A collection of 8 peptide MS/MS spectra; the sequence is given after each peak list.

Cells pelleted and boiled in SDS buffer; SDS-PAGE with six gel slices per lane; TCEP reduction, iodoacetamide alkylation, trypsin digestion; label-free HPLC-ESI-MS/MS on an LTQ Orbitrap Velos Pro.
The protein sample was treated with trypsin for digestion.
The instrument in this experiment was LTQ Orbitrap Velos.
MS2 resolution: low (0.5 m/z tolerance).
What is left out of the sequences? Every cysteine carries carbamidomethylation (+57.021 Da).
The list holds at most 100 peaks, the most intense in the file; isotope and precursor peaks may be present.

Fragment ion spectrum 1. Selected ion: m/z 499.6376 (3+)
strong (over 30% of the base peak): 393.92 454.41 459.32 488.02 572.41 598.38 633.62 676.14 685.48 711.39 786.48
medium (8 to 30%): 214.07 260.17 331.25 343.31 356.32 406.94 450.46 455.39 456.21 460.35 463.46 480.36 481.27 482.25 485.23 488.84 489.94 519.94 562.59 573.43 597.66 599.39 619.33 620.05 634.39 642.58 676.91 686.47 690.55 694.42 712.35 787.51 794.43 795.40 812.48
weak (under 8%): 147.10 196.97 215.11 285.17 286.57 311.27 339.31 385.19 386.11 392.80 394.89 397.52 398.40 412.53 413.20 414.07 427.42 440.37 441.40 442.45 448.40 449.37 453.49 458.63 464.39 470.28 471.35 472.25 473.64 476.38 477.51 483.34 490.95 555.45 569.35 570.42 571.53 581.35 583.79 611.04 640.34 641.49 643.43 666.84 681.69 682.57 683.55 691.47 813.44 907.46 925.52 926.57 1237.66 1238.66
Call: VNAAELLTILQALK, 99%
Peak annotations: 572.41 = y(5); 454.41 = b(9)-H2O^2; 633.62 = y(12)-H2O^2; 598.38 = b(6); 786.48 = y(7); 676.14 = b(13)^2; 393.92 = y(7)^2; 459.32 = y(4); 711.39 = b(7); 685.48 = y(6); 406.94 = b(8)^2; 573.43 = y(5) M+1; 519.94 = b(10)^2; 619.33 = b(12)^2; 690.55 = y(13)-H2O^2; 794.43 = b(8)-H2O; 787.51 = y(7) M+1; 356.32 = b(7)^2 or b(4); 331.25 = y(3); 463.46 = b(9)^2; 343.31 = y(6)^2; 214.07 = b(2); 812.48 = b(8); 260.17 = y(2); 712.35 = b(7) M+1; 599.39 = b(6) M+1; 562.59 = y(10)-H2O^2; 642.58 = y(12)^2; 686.47 = y(6) M+1; 485.23 = b(5); 460.35 = y(4) M+1; 694.42 = b(7)-NH3; 795.40 = b(8)-H2O M+1; 450.46 = y(8)^2; 925.52 = b(9); 285.17 = b(3); 1237.66 = b(12); 581.35 = b(6)-NH3; 1238.66 = b(12) M+1; 147.10 = y(1); 813.44 = b(8) M+1; 926.57 = b(9) M+1

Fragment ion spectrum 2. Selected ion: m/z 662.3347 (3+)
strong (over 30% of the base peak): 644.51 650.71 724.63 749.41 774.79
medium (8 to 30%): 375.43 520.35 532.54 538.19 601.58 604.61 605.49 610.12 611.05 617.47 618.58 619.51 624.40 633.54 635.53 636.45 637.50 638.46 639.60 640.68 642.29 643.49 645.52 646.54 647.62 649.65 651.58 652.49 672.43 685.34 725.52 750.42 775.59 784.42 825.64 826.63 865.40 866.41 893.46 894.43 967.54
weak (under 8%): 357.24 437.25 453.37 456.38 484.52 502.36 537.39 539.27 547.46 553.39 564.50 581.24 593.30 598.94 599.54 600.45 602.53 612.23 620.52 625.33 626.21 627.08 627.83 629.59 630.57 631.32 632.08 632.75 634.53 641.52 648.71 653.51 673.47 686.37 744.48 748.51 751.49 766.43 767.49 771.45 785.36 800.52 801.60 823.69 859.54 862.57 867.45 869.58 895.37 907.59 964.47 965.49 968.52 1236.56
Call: GDYTTFVKPNIPATGEFK, 99%
Peak annotations: 650.71 = y(12)^2; 724.63 = y(13)^2; 749.41 = y(7); 774.79 = y(14)^2; 375.43 = y(7)^2; 601.58 = y(11)^2; 825.64 = y(15)^2; 643.49 = y(17)^3; 750.42 = y(7) M+1; 894.43 = b(8)-H2O; 538.19 = b(5); 784.42 = b(7); 685.34 = b(6); 537.39 = y(10)^2; 1236.56 = b(11); 437.25 = b(4); 964.47 = y(17)^2; 785.36 = b(7) M+1; 862.57 = y(8); 581.24 = y(5); 686.37 = b(6) M+1

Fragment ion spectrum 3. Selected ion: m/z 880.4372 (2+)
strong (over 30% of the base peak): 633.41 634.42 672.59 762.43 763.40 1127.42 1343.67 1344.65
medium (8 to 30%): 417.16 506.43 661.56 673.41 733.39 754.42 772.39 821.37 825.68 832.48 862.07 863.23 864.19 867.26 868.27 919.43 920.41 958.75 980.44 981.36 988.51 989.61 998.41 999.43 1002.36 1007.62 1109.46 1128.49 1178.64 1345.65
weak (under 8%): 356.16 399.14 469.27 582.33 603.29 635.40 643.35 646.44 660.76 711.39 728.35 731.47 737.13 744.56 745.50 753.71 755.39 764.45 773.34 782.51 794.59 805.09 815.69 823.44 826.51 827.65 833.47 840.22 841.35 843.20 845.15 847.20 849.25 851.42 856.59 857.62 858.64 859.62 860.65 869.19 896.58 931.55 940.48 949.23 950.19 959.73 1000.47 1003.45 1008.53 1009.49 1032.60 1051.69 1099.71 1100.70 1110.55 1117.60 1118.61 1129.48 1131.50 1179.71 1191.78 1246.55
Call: ESAEPEELIEPFLTR, 99%
Peak annotations: 633.41 = y(5); 762.43 = y(6); 1343.67 = y(11); 672.59 = y(11)^2; 1344.65 = y(11) M+1; 634.42 = y(5) M+1; 1127.42 = b(10); 763.40 = y(6) M+1; 998.41 = b(9); 988.51 = y(8); 980.44 = b(9)-H2O; 1128.49 = b(10) M+1; 867.26 = b(8)-H2O; 989.61 = y(8) M+1; 772.39 = y(13)^2 or b(7); 999.43 = b(9) M+1; 417.16 = b(4); 981.36 = b(9)-H2O M+1; 1109.46 = b(10)-H2O; 868.27 = b(8)-H2O M+1; 1117.60 = y(9); 1110.55 = b(10)-H2O M+1; 399.14 = b(4)-H2O; 1246.55 = y(10); 1118.61 = y(9) M+1; 643.35 = b(6)

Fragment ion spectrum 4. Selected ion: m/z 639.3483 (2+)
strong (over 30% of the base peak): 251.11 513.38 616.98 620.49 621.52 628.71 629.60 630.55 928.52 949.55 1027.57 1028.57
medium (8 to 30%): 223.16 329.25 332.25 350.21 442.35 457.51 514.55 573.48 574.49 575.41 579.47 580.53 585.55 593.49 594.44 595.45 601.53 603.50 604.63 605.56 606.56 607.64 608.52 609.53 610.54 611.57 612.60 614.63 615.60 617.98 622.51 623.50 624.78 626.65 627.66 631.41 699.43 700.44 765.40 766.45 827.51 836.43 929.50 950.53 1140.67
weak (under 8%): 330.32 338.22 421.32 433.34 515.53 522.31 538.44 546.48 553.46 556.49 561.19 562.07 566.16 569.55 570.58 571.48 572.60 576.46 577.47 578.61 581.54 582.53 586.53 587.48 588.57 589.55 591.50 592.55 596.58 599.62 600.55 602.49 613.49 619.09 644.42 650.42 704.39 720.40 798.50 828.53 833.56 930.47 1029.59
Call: HLVTQADALPGR, 99%
Peak annotations: 630.55 = parent-H2O^2; 1027.57 = y(10); 928.52 = y(9); 1028.57 = y(10) M+1; 251.11 = b(2); 513.38 = y(5); 949.55 = b(9); 332.25 = b(3)-H2O; 329.25 = y(3); 929.50 = y(9) M+1; 765.40 = b(7); 699.43 = y(7); 827.51 = y(8); 579.47 = b(5); 950.53 = b(9) M+1; 514.55 = y(5) M+1; 350.21 = b(3) or y(7)^2; 1140.67 = y(11); 836.43 = b(8); 223.16 = a(2); 442.35 = y(4); 766.45 = b(7) M+1; 700.44 = y(7) M+1; 828.53 = y(8) M+1; 650.42 = b(6); 433.34 = b(4)-H2O

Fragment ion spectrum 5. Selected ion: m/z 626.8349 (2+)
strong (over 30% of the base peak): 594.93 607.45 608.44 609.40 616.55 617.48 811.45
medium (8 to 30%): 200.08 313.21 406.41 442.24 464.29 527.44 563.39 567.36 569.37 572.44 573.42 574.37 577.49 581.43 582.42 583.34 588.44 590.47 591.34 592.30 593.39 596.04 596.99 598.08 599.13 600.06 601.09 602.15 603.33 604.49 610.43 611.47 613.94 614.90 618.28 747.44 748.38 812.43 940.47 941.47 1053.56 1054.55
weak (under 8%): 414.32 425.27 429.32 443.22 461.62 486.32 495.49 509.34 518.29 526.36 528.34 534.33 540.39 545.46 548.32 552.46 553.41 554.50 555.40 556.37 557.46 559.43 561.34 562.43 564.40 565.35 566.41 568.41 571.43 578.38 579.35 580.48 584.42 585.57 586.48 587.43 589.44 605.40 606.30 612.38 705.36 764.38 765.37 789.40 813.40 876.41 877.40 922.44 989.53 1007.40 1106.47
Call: AQIEPLHAM[Oxidation]VK, 99%
Peak annotations: 811.45 = y(7); 527.44 = y(9)^2; 812.43 = y(7) M+1; 940.47 = y(8); 1053.56 = y(9); 442.24 = b(4); 200.08 = b(2); 941.47 = y(8) M+1; 1054.55 = y(9) M+1; 406.41 = y(7)^2; 464.29 = y(4); 313.21 = b(3); 425.27 = b(4)-NH3; 789.40 = b(7); 989.53 = b(9)-H2O; 922.44 = y(8)-H2O; 1106.47 = b(10); 1007.40 = b(9); 443.22 = b(4) M+1

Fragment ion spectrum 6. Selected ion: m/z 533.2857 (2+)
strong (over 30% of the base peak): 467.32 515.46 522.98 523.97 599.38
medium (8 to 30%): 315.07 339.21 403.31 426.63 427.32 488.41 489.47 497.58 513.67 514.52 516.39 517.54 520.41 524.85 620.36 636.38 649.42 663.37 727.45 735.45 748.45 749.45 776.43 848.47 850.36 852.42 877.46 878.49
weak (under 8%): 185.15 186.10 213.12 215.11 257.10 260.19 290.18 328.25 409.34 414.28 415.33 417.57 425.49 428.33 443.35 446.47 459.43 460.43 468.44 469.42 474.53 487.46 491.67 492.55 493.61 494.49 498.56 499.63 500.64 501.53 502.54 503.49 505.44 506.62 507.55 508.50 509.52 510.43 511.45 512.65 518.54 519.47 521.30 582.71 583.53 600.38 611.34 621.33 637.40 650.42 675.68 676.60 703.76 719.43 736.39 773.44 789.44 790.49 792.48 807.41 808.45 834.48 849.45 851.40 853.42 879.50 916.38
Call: [Gln->pyro-Glu]-QVQQPVLDR, 98%
Peak annotations: 599.38 = y(5); 467.32 = b(4); 748.45 = a(7); 339.21 = b(3); 403.31 = y(3); 727.45 = y(6); 663.37 = b(6); 776.43 = b(7); 290.18 = y(2); 468.44 = b(4) M+1; 600.38 = y(5) M+1

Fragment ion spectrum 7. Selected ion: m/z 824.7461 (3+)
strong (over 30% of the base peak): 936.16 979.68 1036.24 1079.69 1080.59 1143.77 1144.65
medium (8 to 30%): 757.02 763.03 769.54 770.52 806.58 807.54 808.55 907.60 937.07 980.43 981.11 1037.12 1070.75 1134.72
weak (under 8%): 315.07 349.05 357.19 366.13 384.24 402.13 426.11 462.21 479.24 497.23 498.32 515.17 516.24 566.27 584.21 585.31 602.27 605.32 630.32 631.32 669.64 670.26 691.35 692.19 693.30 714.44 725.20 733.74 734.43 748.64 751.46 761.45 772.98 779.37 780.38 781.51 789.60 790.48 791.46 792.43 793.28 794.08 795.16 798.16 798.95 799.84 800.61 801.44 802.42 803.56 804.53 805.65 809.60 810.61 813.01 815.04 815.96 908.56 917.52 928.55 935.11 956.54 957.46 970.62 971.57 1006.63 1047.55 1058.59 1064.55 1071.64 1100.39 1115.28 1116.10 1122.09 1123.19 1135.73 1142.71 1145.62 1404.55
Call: SVGASLSGYIAQTHGDQGLASDPIK, 99%
Peak annotations: 1143.77 = y(23)^2; 979.68 = y(19)^2; 936.16 = y(18)^2; 1079.69 = y(21)^2; 1036.24 = y(20)^2; 763.03 = y(23)^3; 769.54 = y(15)^2; 907.60 = y(17)^2; 1134.72 = b(12) or y(23)-H2O^2; 1070.75 = y(21)-H2O^2; 357.19 = y(3); 515.17 = b(6); 602.27 = b(7); 630.32 = y(6); 315.07 = b(4); 917.52 = b(10)-H2O; 928.55 = y(9); 1006.63 = b(11); 402.13 = b(5)

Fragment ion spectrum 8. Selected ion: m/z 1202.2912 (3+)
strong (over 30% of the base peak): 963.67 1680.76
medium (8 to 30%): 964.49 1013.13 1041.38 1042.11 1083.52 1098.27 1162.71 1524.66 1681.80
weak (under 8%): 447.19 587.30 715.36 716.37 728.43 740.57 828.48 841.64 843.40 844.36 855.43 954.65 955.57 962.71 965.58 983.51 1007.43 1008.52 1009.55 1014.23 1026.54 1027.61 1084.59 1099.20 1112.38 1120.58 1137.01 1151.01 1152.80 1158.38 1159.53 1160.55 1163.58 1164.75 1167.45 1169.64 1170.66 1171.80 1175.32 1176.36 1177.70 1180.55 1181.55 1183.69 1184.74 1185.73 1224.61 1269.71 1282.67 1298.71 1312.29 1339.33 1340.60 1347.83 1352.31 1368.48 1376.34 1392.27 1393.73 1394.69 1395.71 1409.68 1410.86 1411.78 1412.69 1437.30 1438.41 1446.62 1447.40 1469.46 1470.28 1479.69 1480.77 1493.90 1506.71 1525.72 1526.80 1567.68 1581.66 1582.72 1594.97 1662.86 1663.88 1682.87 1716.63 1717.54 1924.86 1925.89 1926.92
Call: IIDTLIDAGANALELGVPFSDPLADGPTIQNANLR, 99%
Peak annotations: 963.67 = y(18)^2; 1680.76 = y(33)-H2O^2; 1098.27 = y(21)^2; 1041.38 = y(20)^2; 1083.52 = y(10); 1013.13 = y(19)^2; 1162.71 = y(22)^2; 715.36 = y(6); 1084.59 = y(10) M+1; 740.57 = y(14)^2; 1662.86 = b(17)-NH3; 1394.69 = b(14)-NH3 M+1; 1269.71 = y(12); 1480.77 = y(14) M+1; 1026.54 = y(9); 1393.73 = b(14)-NH3; 1479.69 = y(14); 587.30 = y(5); 962.71 = b(19)^2; 716.37 = y(6) M+1; 1925.89 = y(18); 1180.55 = y(11)-H2O; 841.64 = y(16)^2; 1926.92 = y(18) M+1; 1506.71 = b(15)-NH3; 1027.61 = y(9) M+1; 1181.55 = y(11)-H2O M+1